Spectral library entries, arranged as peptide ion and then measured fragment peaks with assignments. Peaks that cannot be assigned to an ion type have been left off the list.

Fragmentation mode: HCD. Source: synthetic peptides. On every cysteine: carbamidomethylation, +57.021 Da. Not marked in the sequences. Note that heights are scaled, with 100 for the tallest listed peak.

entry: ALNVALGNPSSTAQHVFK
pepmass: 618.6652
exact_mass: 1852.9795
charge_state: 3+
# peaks
mz 110.071 intens 4 [H immonium]
mz 120.080 intens 6 [F immonium]
mz 129.102 intens 19 [y1-H2O]
mz 147.112 intens 8 [y1]
mz 157.133 intens 47 [a2]
mz 171.112 intens 3 [internal-VA]
mz 185.128 intens 32 [b2]
mz 186.123 intens 21 [internal-NV-CO]
mz 214.119 intens 16 [internal-NV]
mz 228.133 intens 6 [internal-LN]
mz 242.149 intens 6 [internal-ALG]
mz 285.155 intens 15 [internal-NVA]
mz 294.180 intens 11 [y2]
mz 299.170 intens 43 [b3]
mz 356.193 intens 12 [internal-ALGN]
mz 370.243 intens 10 [a4]
mz 381.208 intens 4 [b4-NH3]
mz 393.244 intens 3 [y3]
mz 398.237 intens 17 [b4]
mz 441.283 intens 3 [a5]
mz 452.248 intens 5 [b5-NH3]
mz 469.273 intens 12 [b5]
mz 530.304 intens 6 [y4]
mz 542.287 intens 4 [y10-H2O++]
mz 542.776 intens 4 [y10-NH3++]
mz 551.287 intens 48 [y10++]
mz 582.359 intens 4 [b6]
mz 599.798 intens 4 [y11-NH3++]
mz 608.309 intens 10 [y11++]
mz 612.982 intens 4 [precursor-NH3+++]
mz 628.307 intens 9 [y12-NH3++]
mz 636.818 intens 48 [y12++]
mz 658.368 intens 5 [y5]
mz 684.356 intens 5 [y13-H2O++]
mz 684.850 intens 5 [y13-NH3++]
mz 693.362 intens 41 [y13++]
mz 720.362 intens 14 [y14-NH3++]
mz 728.878 intens 100 [y14++]
mz 769.899 intens 6 [y15-NH3++]
mz 772.401 intens 3 [b16-NH3++]
mz 778.412 intens 20 [y15++]
mz 826.920 intens 8 [y16-NH3++]
mz 830.445 intens 9 [y7]
mz 835.430 intens 28 [y16++]
mz 917.480 intens 13 [y8]
mz 987.473 intens 3 [y9-NH3]
mz 1004.512 intens 9 [y9]
mz 1101.566 intens 53 [y10]
mz 1215.615 intens 4 [y11]
mz 1272.620 intens 13 [y12]
mz 1456.775 intens 3 [y14]
P(correct): 99%